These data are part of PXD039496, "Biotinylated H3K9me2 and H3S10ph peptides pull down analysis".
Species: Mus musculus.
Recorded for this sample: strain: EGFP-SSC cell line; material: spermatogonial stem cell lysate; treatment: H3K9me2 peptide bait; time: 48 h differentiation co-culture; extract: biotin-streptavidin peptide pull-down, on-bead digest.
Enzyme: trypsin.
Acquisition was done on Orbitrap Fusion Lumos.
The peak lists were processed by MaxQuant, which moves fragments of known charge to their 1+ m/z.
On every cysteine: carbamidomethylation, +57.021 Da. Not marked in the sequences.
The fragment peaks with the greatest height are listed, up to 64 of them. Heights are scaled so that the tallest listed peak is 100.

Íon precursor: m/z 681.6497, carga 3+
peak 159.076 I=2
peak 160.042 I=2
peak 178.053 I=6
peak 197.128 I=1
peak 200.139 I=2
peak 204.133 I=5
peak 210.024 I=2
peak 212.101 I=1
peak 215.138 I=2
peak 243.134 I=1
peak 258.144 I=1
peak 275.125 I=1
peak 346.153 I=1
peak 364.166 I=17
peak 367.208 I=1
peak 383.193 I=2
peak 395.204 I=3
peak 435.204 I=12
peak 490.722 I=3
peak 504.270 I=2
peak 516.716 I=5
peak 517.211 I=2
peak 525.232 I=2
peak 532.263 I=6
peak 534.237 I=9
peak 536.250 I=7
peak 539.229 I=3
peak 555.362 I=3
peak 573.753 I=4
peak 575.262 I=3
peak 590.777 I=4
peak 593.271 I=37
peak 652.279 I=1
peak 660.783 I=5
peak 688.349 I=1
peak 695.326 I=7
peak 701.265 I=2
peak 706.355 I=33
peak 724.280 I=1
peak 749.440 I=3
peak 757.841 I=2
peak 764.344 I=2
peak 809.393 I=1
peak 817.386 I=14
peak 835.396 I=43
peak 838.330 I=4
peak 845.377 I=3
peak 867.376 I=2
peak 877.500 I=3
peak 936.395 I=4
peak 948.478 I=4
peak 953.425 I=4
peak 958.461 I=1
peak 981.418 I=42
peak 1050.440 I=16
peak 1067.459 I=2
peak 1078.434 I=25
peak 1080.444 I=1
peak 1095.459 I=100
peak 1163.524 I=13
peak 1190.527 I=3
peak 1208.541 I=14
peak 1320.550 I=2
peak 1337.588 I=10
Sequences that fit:
* TGVHHYS[Formyl]GNNIELGTACGK (35%)
Precursor neutral mass: 2041.927 Da
Identified fragments: 204.133 [y2], 364.166 [y3], 435.204 [y4], 536.250 [y5], 593.271 [y6], 706.355 [y7], 835.396 [y8], 948.478 [y9], 159.076 [b2], 258.144 [b3], 395.204 [b4], 532.263 [b5], 695.326 [b6], 867.376 [b8], 981.418 [b9], 1095.459 [b10], 1208.541 [b11], 1337.588 [b12], 346.153 [y3-18], 575.262 [y6-18], 688.349 [y7-18], 817.386 [y8-18], 1078.434 [b10-17], 539.229 [b10-18^2+], 1190.527 [b11-18], 1320.550 [b12-17], 660.783 [b12-17^2+], 367.208 [a4], 504.270 [a5], 953.425 [a9], 1067.459 [a10], 215.138 [int(IE-28)], 243.134 [int(IE)], 275.125 [int(HH)]